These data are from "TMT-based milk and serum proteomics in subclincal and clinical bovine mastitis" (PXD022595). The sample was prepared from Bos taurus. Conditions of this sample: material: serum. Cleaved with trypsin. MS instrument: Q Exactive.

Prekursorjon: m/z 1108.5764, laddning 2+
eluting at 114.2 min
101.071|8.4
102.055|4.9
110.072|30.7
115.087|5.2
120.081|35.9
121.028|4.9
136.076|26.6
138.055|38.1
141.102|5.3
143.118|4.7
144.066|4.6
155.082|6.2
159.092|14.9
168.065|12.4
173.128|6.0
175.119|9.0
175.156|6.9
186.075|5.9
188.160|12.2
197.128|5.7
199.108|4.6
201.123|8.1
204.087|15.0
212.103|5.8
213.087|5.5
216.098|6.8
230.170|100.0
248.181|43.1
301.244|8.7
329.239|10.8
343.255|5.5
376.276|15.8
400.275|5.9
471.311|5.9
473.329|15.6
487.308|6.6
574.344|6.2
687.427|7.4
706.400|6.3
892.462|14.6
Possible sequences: {"[TMT6plex]-VASSLWTFSFGLGAFSGPR": "60%"}
Neutral mass: 2215.138 Da
Fragment assignments: [(175.119, "y1"), (329.239, "b1"), (400.275, "b2"), (487.308, "b3"), (574.344, "b4"), (687.427, "b5"), (301.244, "a1"), (120.081, "immonium F"), (159.092, "immonium W"), (230.170, "intact tag")]